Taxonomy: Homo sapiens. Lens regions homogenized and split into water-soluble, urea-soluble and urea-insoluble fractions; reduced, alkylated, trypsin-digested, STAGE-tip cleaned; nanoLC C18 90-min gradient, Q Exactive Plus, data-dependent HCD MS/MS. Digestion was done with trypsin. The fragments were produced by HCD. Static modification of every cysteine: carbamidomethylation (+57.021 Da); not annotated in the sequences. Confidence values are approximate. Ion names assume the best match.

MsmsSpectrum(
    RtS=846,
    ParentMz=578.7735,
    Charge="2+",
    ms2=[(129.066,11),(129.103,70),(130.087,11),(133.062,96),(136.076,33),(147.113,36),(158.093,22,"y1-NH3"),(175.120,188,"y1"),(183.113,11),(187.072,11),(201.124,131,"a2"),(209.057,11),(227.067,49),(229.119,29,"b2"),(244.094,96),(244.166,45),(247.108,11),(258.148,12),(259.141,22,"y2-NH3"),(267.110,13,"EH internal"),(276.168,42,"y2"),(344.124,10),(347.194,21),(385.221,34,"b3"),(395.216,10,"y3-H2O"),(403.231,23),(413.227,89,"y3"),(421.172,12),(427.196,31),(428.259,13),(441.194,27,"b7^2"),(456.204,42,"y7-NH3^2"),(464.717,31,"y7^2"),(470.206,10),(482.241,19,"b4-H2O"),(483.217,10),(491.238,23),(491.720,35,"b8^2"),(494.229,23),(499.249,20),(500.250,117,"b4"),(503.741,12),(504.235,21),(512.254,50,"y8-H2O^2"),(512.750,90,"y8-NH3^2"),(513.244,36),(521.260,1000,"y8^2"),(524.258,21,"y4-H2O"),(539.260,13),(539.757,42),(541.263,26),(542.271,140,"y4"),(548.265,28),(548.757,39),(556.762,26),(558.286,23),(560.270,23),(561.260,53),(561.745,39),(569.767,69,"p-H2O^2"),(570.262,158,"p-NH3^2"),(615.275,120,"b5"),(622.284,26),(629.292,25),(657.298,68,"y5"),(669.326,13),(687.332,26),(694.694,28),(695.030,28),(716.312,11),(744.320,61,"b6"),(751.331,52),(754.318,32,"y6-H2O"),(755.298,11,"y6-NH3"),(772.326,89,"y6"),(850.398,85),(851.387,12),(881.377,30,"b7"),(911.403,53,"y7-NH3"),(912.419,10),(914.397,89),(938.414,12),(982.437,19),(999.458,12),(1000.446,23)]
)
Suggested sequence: DLRN[Deamidated]DEHTR - 0.99
Modified residues: deamidation on N4
Monoisotopic mass: 1155.5269 Da
Bond coverage: 8 of 8
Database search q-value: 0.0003
Source protein: Transforming protein RhoA (RHOA, P61586)
Protein positions: 120-128
Precursor neutral mass: 1155.532 Da
Residues the ladder does not order: none